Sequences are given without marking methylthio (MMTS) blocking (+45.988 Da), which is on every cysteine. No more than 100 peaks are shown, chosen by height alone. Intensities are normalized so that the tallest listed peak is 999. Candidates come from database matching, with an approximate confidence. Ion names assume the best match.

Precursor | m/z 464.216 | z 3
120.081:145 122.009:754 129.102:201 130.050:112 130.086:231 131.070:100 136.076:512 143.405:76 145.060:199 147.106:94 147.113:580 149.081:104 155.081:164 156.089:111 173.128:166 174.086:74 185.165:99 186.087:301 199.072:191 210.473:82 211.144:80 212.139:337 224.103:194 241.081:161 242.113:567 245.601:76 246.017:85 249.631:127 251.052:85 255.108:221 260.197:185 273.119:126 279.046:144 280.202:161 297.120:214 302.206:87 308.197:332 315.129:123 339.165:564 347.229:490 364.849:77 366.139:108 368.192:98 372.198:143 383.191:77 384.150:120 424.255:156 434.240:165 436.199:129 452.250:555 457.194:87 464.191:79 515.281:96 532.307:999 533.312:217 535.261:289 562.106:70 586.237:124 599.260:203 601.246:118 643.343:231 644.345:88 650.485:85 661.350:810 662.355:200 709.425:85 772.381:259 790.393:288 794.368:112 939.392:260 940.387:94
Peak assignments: [(147.113, "y1"), (260.197, "y2"), (347.229, "y3"), (532.307, "y5"), (661.350, "y6"), (790.393, "y7"), (939.392, "y8"), (145.060, "b2"), (242.113, "b3"), (339.165, "b4"), (452.250, "b5"), (601.246, "b6"), (129.102, "y1-H2O"), (130.086, "y1-NH3"), (515.281, "y5-NH3"), (643.343, "y6-H2O"), (772.381, "y7-H2O"), (224.103, "b3-H2O"), (434.240, "b5-H2O"), (424.255, "a5"), (155.081, "internal-GP"), (186.087, "internal-GQ"), (211.144, "internal-PL"), (251.052, "internal-CE-CO"), (255.108, "internal-GQS-H2O"), (273.119, "internal-GQS"), (279.046, "internal-CE"), (297.120, "internal-EGQ-H2O"), (308.197, "internal-PPL"), (315.129, "internal-EGQ"), (457.194, "internal-PPLC"), (586.237, "internal-PPLCE"), (533.312, "y5 13C"), (644.345, "y6-H2O 13C"), (662.355, "y6 13C"), (940.387, "y8 13C")]
Top candidate: SGPPLCEEGQSIK [high]
PTMs: only the fixed ones | Formula: C57H95N15O21S2 | Taxon: Marchantia polymorpha | Precursor neutral mass: 1389.626 Da | Order not fixed by the main ion series: S1-G2, G9-Q10

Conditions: The sample originates from Marchantia polymorpha. Digest: trypsin. The instrument was Orbitrap Exploris 480, and the fragmentation method was HCD.